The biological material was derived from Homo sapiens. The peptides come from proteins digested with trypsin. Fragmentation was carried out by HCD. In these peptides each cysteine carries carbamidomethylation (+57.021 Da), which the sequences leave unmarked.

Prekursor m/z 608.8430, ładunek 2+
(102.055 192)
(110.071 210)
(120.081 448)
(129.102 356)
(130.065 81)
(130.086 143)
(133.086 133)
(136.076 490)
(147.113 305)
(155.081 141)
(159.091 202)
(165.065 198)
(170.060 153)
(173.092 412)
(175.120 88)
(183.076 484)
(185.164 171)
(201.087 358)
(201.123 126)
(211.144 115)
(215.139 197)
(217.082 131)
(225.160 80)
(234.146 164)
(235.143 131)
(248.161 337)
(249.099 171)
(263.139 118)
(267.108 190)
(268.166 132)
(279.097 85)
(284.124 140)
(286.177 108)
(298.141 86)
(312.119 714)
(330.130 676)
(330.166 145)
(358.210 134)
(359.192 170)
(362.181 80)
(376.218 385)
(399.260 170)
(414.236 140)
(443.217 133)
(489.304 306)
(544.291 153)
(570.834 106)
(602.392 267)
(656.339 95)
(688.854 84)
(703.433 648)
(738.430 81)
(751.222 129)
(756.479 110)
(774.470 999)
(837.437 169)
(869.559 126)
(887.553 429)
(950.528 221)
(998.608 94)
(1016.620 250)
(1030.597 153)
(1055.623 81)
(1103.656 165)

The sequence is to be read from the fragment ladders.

From precursor m/z 608.8430 and charge 2+, the neutral mass comes to 1215.671 Da.

Series: y; read from: C-terminus; start: water plus a proton (19.018):
y1 147.113: +128.095 = K
y2 248.161: +101.048 = T
y3 376.218: +128.057 = Q
y4 489.304: +113.086 = L/I
y5 602.392: +113.088 = L/I
y6 703.433: +101.041 = T
y7 774.470: +71.037 = A
y8 887.553: +113.083 = L/I
Between the last y ion and the whole peptide (MH+): 329.13 = residues not identified by this step

We read the b series from the N-terminus, starting from a proton (1.007):
b2 201.087: +200.080 = a gap that fits A + E (order open)
b3 330.130: +129.043 = E
b4 443.217: +113.087 = L/I

Combined: [gap 200.080]ELATLLQTK. These steps give only the mass of each gap. I and L are not distinguished.

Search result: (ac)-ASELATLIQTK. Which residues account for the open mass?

- (ac)-AS: calculated 200.080, observed 200.080
Total: 1215.671 Da calculated, 1215.671 Da from the precursor.

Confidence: 99%
Fragment ions: 102.055 = Imm-E; 129.102 = y1-H2O; 130.086 = y1-NH3; 147.113 = y1; 173.092 = a2; 183.076 = b2-H2O; 201.087 = b2; 215.139 = internal TL; 217.082 = internal SE; 248.161 = y2; 268.166 = internal LAT-H2O; 286.177 = internal LAT; 312.119 = b3-H2O; 330.130 = b3; 330.166 = internal SEL; 358.210 = y3-H2O; 359.192 = y3-NH3; 376.218 = y3; 399.260 = internal LATL; 443.217 = b4; 489.304 = y4; 602.392 = y5; 703.433 = y6; 774.470 = y7; 887.553 = y8